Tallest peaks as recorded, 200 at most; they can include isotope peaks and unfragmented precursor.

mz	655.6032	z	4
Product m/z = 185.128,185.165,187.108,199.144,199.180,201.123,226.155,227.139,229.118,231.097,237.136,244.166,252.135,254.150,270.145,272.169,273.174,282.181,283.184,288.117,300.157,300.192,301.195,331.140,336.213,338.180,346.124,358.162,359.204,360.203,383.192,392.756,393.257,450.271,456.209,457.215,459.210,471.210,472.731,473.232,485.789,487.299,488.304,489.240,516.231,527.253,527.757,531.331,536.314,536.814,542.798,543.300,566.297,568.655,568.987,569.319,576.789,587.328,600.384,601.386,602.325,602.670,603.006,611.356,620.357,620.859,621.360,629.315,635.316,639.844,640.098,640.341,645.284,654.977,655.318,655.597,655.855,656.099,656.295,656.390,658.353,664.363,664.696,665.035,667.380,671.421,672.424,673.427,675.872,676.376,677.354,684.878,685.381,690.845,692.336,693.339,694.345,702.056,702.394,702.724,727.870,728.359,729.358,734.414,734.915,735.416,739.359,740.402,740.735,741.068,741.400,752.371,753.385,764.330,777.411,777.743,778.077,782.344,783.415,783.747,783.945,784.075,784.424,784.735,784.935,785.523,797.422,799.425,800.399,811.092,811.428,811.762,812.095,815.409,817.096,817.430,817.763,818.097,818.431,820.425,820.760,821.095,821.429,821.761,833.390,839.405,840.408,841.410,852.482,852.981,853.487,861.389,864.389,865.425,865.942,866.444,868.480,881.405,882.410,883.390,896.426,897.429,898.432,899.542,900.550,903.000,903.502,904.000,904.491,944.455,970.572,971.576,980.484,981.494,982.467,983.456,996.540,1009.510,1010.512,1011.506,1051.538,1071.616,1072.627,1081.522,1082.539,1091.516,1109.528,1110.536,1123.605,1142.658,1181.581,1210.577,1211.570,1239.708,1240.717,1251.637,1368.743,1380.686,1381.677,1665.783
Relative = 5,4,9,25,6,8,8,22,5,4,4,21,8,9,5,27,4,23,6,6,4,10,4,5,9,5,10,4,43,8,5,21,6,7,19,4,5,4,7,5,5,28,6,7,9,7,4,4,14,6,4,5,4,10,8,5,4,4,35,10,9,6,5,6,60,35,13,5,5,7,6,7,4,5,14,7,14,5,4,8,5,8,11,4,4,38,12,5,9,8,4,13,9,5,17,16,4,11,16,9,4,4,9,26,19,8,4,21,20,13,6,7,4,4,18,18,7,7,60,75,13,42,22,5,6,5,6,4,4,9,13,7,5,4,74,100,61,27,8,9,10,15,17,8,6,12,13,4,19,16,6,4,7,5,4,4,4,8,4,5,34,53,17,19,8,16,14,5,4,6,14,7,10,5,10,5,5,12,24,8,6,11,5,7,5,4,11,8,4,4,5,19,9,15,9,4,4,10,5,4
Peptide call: [Carbamidomethyl]-ITEDLWTHVVEPATADLALKPSR, moderate
Measured neutral mass: 2618.384 Da
Peak annotations:
int LA 185.128
int VV 199.144
int DL-CO 201.123
int KP 226.155
int DL 229.118
int TE 231.097
int HV 237.136
a2 244.166
int PAT-H2O 252.135
b2-H2O 254.150
int PAT 270.145
int TAD 288.117
int ADL 300.157
y6(2+) 336.213
int THV 338.180
int TED 346.124
int EDL 358.162
y3 359.204
b3-H2O 383.192
y7(2+) 392.756
y7(2+) iso1 393.257
y8(2+) 450.271
int PATAD 456.209
int PATAD iso1 457.215
int TEDL 459.210
y9(2+) 485.789
y4 487.299
y4 iso1 488.304
b4 516.231
b8(2+) 527.253
b8(2+) iso1 527.757
y10(2+) 536.314
y10(2+) iso1 536.814
y16(3+) 568.655
y16(3+) iso1 568.987
y16(3+) iso2 569.319
b9(2+) 576.789
y5 600.384
y5 iso1 601.386
y12-H2O(2+) 611.356
y12(2+) 620.357
y12(2+) iso1 620.859
y12(2+) iso2 621.360
b5 629.315
prec(4+) 655.597
y18(3+) 664.363
y18(3+) iso1 664.696
y18(3+) iso2 665.035
y6 671.421
y6 iso1 672.424
y6 iso2 673.427
y13-H2O(2+) 675.872
y13-H2O(2+) iso1 676.376
y13(2+) 684.878
y13(2+) iso1 685.381
b11(2+) 690.845
y19(3+) 702.056
y19(3+) iso1 702.394
y19(3+) iso2 702.724
y14(2+) 734.414
y14(2+) iso1 734.915
y14(2+) iso2 735.416
y20(3+) 740.402
y20(3+) iso1 740.735
y20(3+) iso2 741.068
y20(3+) iso3 741.400
y21(3+) 783.415
y21(3+) iso1 783.747
y15(2+) 783.945
y21(3+) iso2 784.075
y22(3+) 817.096
y22(3+) iso1 817.430
y22(3+) iso2 817.763
y22(3+) iso3 818.097
y16(2+) 852.482
y16(2+) iso1 852.981
y16(2+) iso2 853.487
y17(2+) 903.000
y17(2+) iso1 903.502
y17(2+) iso2 904.000
y9 970.572
y9 iso1 971.576
b18(2+) 1010.512
y10 1071.616
y10 iso1 1072.627
y11 1142.658
y12 1239.708
y12 iso1 1240.717
b10 1251.637
y13 1368.743
b11 1380.686
b11 iso1 1381.677

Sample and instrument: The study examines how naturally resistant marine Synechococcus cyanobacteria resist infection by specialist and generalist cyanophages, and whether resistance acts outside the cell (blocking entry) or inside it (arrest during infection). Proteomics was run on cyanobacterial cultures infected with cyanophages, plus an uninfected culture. For digestion, trypsin was used. Which instrument and fragmentation? Q Exactive and HCD.